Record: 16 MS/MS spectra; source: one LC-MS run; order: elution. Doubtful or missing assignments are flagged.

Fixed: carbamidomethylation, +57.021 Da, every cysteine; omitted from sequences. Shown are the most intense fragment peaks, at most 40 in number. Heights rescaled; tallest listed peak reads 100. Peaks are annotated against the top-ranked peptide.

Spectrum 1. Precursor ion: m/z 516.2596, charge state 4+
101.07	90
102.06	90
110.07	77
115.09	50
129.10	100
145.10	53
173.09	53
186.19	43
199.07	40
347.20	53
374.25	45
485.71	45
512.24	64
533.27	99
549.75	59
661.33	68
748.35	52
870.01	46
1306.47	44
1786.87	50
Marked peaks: 101.07 immonium Q, 102.06 immonium E, 145.10 a2, 173.09 b2, 347.20 y3, 533.27 y5, 661.33 y7, 748.35 y8
Likeliest peptide: TAQAKENTKENVSGAGETAR, 0.90
Chemical formula: C82H140N28O34 | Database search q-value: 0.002

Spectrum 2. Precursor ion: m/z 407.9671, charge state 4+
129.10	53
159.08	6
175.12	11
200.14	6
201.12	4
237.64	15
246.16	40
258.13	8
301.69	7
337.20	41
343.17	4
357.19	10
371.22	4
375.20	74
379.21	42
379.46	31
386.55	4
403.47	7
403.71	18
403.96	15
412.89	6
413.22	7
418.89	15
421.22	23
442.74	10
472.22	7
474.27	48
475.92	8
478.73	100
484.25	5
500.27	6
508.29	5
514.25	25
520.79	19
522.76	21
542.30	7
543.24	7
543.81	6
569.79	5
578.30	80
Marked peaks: 159.08 a2, 175.12 y1, 200.14 internal AK, 237.64 y4²⁺, 246.16 y2, 301.69 y5²⁺, 337.20 y6²⁺, 343.17 b3, 357.19 y3-H2O, 375.20 y3, 379.21 y14⁴⁺, 379.46 y14⁴⁺+i, 386.55 y11³⁺, 403.47 parent-H2O⁴⁺, 403.71 parent-NH3⁴⁺, 403.96 parent-NH3⁴⁺+i, 418.89 b12³⁺, 421.22 b8²⁺, 472.22 b4, 474.27 y4, 478.73 b9²⁺, 508.29 y9²⁺, 514.25 b10²⁺, 543.81 y10²⁺, 569.79 b11-NH3²⁺, 578.30 b11²⁺
Likeliest peptide: DAREAAARDAKVEAR, 0.99
Chemical formula: C65H113N25O24 | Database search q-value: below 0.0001

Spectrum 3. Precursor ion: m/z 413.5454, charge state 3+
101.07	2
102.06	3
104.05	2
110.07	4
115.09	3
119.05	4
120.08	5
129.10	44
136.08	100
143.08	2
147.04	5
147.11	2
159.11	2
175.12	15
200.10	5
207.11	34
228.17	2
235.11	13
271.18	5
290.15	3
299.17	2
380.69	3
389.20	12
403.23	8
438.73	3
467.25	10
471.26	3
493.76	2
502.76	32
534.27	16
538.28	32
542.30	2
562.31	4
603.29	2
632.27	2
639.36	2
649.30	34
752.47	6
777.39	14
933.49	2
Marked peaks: 104.05 immonium M, 115.09 internal AA-CO, 136.08 immonium Y, 143.08 internal AA, 175.12 y1, 200.10 internal AAG, 207.11 a2, 228.17 internal VK, 235.11 b2, 290.15 y2, 299.17 internal AAGV, 380.69 y6-NH3²⁺, 389.20 y6²⁺, 403.23 y3, 438.73 y7²⁺, 467.25 y8²⁺, 493.76 y9-H2O²⁺, 502.76 y9²⁺, 534.27 y4, 538.28 y10²⁺, 632.27 y5-NH3, 649.30 y5, 777.39 y6, 933.49 y8
Likeliest peptide: YAAGVKDMLDR, 0.99
Chemical formula: C53H87N15O17S | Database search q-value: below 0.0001

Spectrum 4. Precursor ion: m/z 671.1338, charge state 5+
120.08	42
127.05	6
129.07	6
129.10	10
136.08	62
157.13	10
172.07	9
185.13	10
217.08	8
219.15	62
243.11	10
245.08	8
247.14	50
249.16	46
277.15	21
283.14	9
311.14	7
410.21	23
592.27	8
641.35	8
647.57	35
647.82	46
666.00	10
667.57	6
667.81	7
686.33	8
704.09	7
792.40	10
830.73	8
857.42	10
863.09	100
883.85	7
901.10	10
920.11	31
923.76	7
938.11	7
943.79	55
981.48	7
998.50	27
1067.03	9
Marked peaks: 120.08 immonium F, 129.07 internal AG, 129.10 y1-H2O, 136.08 immonium Y, 157.13 internal LA-CO, 172.07 internal GN, 185.13 internal LA, 219.15 a2, 243.11 internal AGN, 247.14 b2, 249.16 internal YL-CO, 277.15 internal YL, 283.14 internal FY-CO, 311.14 internal FY, 410.21 b3, 592.27 internal PDIEH, 641.35 y6, 666.00 y17³⁺, 792.40 y20³⁺, 830.73 y21³⁺, 863.09 y22³⁺, 901.10 y23³⁺, 920.11 y24³⁺, 943.79 y25³⁺, 981.48 y26³⁺, 998.50 y17²⁺, 1067.03 y18²⁺
Likeliest peptide: VFYLAGNPDIEHPETMQQQQQQKSHGGRK, 0.90
Chemical formula: C144H223N45O46S | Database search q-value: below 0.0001

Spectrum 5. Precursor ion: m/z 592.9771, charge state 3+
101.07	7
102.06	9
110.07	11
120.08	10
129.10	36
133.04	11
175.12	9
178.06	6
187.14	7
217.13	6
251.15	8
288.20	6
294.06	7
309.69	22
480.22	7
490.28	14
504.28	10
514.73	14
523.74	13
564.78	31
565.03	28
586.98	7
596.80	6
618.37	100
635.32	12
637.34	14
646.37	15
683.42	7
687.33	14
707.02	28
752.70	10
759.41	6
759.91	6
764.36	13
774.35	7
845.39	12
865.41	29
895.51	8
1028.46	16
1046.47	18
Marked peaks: 120.08 immonium F, 129.10 y1-H2O, 133.04 immonium C(cam), 217.13 y3-NH3²⁺, 309.69 y5²⁺, 480.22 b9²⁺, 514.73 b10-H2O²⁺, 523.74 b10²⁺, 586.98 parent-H2O³⁺, 618.37 y5, 687.33 b6, 845.39 b8, 1028.46 b10-H2O, 1046.47 b10
Likeliest peptide: ACRDAISANSIPAFRK, 0.90
Chemical formula: C75H125N25O23S | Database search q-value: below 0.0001

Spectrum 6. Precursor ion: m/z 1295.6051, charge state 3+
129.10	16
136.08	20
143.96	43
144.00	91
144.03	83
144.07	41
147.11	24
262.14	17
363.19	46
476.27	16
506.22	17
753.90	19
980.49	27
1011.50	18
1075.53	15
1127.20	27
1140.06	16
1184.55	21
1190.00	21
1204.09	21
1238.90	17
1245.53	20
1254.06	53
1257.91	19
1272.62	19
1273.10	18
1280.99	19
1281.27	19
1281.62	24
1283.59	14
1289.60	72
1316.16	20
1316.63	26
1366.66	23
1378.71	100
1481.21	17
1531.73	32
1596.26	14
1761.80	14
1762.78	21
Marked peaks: 129.10 y1-H2O, 136.08 immonium Y, 147.11 y1, 262.14 y2, 363.19 y3, 476.27 y4, 506.22 b5, 753.90 y15²⁺, 980.49 y10, 1011.50 y20²⁺, 1075.53 y21²⁺, 1140.06 y22²⁺, 1184.55 y34³⁺, 1190.00 b22²⁺, 1204.09 y23²⁺, 1238.90 y35³⁺, 1245.53 b23-NH3²⁺, 1254.06 b23²⁺, 1257.91 y36³⁺, 1272.62 y24²⁺, 1289.60 parent-H2O³⁺, 1366.66 y26²⁺, 1378.71 y14, 1481.21 y28²⁺, 1531.73 y29²⁺, 1596.26 y30²⁺, 1761.80 b34²⁺
Likeliest peptide: LGYGDSTETTQTSHQEQNTGNEKPSTISSATSAITDK, 0.90
Chemical formula: C158H254N46O68 | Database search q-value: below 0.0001

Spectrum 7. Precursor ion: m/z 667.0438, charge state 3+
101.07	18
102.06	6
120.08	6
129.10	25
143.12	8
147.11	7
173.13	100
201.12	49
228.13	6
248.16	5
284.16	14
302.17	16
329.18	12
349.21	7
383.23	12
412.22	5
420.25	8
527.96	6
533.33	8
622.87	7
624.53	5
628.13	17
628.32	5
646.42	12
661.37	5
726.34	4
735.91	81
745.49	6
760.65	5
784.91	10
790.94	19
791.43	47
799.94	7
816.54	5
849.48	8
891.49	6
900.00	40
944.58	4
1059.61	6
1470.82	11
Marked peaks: 101.07 immonium Q, 102.06 immonium E, 129.10 y1-H2O, 147.11 y1, 173.13 a2, 201.12 b2, 228.13 internal VQ, 248.16 y2, 284.16 b3-H2O, 302.17 b3, 329.18 internal TVQ, 349.21 y3, 383.23 b4-H2O, 412.22 internal PEGK, 420.25 y4, 533.33 y5, 622.87 y12²⁺, 646.42 y6, 661.37 parent-NH3³⁺, 735.91 y14²⁺, 790.94 y15-H2O²⁺, 791.43 y15-NH3²⁺, 799.94 y15²⁺, 849.48 y16²⁺, 891.49 y17-NH3²⁺, 900.00 y17²⁺, 944.58 y9, 1059.61 y10, 1470.82 y14
Likeliest peptide: TVTVQPEGKDQAVLLATTK, 0.99
Chemical formula: C87H151N23O30 | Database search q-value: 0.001

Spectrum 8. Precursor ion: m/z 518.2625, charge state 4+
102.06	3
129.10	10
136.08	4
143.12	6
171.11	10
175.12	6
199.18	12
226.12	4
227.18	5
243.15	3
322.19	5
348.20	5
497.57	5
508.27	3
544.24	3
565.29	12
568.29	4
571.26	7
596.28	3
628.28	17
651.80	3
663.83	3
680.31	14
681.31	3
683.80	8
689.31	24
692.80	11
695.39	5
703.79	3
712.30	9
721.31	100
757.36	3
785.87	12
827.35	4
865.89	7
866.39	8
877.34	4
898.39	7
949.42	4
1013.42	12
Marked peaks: 136.08 immonium Y, 175.12 y1, 199.18 a2, 227.18 b2, 568.29 y8²⁺, 757.36 y12²⁺, 785.87 y13²⁺, 865.89 y14²⁺, 866.39 y14²⁺+i
Likeliest peptide: LIICGGSAYPRDWDYKR, 0.90
Chemical formula: C93H140N26O26S | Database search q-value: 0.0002
Looks chimeric with: IGENKDAM(ox)DGWFR (3+), giving 171.11 b2, 322.19 y2, 508.27 y3, 565.29 y4, 680.31 y5, 827.35 y6, 898.39 y7, 1013.42 y8

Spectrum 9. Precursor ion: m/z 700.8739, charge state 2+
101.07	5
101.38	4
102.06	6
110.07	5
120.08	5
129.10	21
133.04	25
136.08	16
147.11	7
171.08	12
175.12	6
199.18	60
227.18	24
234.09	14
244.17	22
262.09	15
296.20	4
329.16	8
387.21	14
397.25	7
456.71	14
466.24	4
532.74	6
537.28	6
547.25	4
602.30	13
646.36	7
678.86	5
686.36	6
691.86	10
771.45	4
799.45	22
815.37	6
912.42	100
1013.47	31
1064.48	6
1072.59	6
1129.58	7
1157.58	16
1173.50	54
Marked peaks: 120.08 immonium F, 129.10 y1-H2O, 133.04 immonium C(cam), 147.11 y1, 244.17 y2, 329.16 b3, 602.30 y5, 686.36 b6, 691.86 parent-H2O²⁺, 771.45 a7, 799.45 b7, 1072.59 y9, 1129.58 a10, 1157.58 b10
Likeliest peptide: GRDPLFLPCTPK, 0.90
Chemical formula: C63H101N17O17S | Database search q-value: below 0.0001

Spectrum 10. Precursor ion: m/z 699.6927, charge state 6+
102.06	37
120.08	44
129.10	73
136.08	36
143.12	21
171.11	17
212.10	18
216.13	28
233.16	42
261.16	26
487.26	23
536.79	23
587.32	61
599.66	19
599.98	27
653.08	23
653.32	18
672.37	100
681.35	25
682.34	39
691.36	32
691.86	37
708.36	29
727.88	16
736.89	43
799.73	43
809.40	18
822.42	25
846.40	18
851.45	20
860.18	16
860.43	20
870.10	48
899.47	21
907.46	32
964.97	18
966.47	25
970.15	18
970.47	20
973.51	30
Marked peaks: 102.06 immonium E, 136.08 immonium Y, 216.13 b2, 487.26 y8²⁺, 536.79 y9²⁺, 587.32 y10²⁺, 599.66 y16³⁺, 672.37 y12²⁺, 727.88 y13-H2O²⁺, 736.89 y13²⁺, 799.73 b21³⁺, 870.10 b23³⁺, 973.51 y8
Likeliest peptide: SKLDSQVYGDHTSQITKEHLEPNLEGLTVDEAIQNKR, 0.60

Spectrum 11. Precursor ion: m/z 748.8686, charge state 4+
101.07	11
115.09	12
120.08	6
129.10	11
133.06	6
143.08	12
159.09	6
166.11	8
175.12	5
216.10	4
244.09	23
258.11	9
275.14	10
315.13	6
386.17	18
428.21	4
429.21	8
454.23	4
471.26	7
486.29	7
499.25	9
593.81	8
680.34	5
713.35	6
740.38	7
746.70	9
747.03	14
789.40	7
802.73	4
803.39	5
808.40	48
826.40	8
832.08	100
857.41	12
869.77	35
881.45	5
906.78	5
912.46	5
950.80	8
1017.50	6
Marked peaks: 101.07 immonium Q, 115.09 a2, 120.08 immonium F, 143.08 b2, 166.11 y2²⁺, 175.12 y1, 216.10 internal DQ-CO, 244.09 internal DQ, 258.11 b3, 315.13 internal ADQ, 386.17 b4, 428.21 internal ADQI, 471.26 a5, 499.25 b5, 593.81 y10²⁺, 713.35 y25⁴⁺, 746.70 y19³⁺, 747.03 y19³⁺+i, 789.40 y20³⁺, 808.40 y21³⁺, 832.08 y22³⁺, 869.77 y23³⁺, 912.46 y24³⁺, 950.80 y25³⁺
Likeliest peptide: AADQIAGQTFNDVGRFDEEGVVNVERR, 0.90
Chemical formula: C126H198N40O45 | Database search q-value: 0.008

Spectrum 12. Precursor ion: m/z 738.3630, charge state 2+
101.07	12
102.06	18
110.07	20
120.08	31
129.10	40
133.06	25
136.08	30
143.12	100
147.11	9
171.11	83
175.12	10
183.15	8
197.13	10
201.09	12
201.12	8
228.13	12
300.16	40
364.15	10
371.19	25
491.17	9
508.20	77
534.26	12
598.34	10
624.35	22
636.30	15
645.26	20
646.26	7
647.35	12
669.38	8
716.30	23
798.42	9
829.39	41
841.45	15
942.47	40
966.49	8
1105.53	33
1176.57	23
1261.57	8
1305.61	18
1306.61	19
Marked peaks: 102.06 immonium E, 110.07 immonium H, 133.06 y1, 136.08 immonium Y, 143.12 a2, 171.11 b2, 201.09 internal EA, 300.16 b3, 364.15 internal EAY, 371.19 b4, 491.17 y4-NH3, 508.20 y4, 534.26 b5, 645.26 y5, 716.30 y6, 829.39 y7, 942.47 y8, 1105.53 y9, 1176.57 y10, 1305.61 y11, 1306.61 y11+i
Likeliest peptide: AVEAYLLAHPDYN, 0.99
Chemical formula: C68H98N16O21 | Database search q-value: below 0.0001

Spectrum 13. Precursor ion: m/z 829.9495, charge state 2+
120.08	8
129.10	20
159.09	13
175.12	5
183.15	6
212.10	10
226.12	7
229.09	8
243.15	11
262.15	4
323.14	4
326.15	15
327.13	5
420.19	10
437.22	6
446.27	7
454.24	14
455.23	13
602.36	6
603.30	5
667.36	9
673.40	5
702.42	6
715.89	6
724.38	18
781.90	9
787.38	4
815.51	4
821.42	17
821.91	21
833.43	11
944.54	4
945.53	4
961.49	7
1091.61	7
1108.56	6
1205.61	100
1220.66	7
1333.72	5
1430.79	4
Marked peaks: 120.08 immonium F, 129.10 y1-H2O, 229.09 b2, 326.15 b3, 702.42 y7, 715.89 y13²⁺, 815.51 y8, 944.54 y9, 1091.61 y10, 1220.66 y11, 1430.79 y13
Likeliest peptide: NNPIEFELGTGQVIK, 0.90
Chemical formula: C74H119N19O24 | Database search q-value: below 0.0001

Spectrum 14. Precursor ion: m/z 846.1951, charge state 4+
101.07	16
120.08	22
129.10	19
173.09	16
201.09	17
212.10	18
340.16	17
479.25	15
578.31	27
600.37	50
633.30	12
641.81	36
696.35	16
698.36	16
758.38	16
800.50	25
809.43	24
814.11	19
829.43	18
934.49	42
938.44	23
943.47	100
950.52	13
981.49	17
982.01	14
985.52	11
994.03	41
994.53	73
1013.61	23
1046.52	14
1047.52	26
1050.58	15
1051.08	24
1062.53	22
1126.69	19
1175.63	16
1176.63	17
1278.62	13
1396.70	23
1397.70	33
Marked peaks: 101.07 immonium Q, 120.08 immonium F, 129.10 y1-H2O, 212.10 internal NP, 340.16 internal PNQ, 600.37 y5, 633.30 b11-NH3²⁺, 641.81 b11²⁺, 698.36 b12²⁺, 758.38 b6, 800.50 y7, 809.43 y29⁴⁺, 829.43 b7, 943.47 b8, 950.52 y17²⁺, 985.52 y18-NH3²⁺, 994.03 y18²⁺, 994.53 y18²⁺+i, 1013.61 y9, 1050.58 y19²⁺, 1126.69 y10
Likeliest peptide: FRLPEDANPNQISCTLENGVLNVTVPKVEK, 0.90
Chemical formula: C147H241N41O48S | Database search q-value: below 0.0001

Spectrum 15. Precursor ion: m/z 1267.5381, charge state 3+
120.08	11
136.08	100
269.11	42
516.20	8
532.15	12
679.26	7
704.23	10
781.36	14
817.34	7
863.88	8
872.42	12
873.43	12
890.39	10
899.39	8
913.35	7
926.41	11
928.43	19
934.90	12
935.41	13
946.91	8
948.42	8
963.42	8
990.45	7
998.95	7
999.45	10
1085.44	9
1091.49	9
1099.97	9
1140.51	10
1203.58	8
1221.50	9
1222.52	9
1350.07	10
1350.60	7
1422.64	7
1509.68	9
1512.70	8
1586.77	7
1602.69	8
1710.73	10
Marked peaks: 120.08 immonium F, 136.08 immonium Y, 269.11 y2, 781.36 b7, 863.88 b15²⁺, 890.39 b16-H2O²⁺, 899.39 b16²⁺, 913.35 y8, 926.41 b17-NH3²⁺, 928.43 b8, 934.90 b17²⁺, 963.42 b18²⁺, 998.95 b19²⁺, 999.45 b19²⁺+i, 1085.44 y10, 1099.97 b21²⁺, 1140.51 b10, 1350.07 b26-NH3²⁺, 1602.69 y15
Likeliest peptide: GFGSEFRFPDQNENTAAGASDPFSSVTAEGDDDLYS, 0.90
Chemical formula: C163H230N42O64 | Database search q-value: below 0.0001

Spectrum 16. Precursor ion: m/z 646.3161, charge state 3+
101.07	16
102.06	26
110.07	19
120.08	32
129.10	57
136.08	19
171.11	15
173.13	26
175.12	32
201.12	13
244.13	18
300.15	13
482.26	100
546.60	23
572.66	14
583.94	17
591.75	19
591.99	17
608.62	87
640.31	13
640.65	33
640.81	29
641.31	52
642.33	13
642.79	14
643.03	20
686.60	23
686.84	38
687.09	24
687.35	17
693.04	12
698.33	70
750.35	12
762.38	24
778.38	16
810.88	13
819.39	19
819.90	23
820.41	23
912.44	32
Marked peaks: 102.06 immonium E, 120.08 immonium F, 171.11 b2, 175.12 y1, 300.15 b3, 482.26 y7²⁺, 546.60 y13³⁺, 608.62 y15³⁺, 640.31 parent-H2O³⁺, 640.65 parent-NH3³⁺, 640.81 y10²⁺, 698.33 y11²⁺, 762.38 y12²⁺, 810.88 y13-NH3²⁺, 819.39 y13²⁺, 819.90 y13²⁺+i, 912.44 y15²⁺
Likeliest peptide: IGENKDAMDGWFRLER, 0.99
Chemical formula: C84H129N25O26S | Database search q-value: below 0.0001

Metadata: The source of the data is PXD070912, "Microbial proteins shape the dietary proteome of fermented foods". Metaproteomic survey of 17 fermented foods, each analysed in triplicate, to measure how much microbial protein contributes to the food proteome. This subset holds three tempeh runs. Experimental condition: material: tempeh; extract: SDS lysate, S-Trap tryptic peptides. The digesting enzyme was trypsin. Acquired on Orbitrap Exploris 480 with HCD.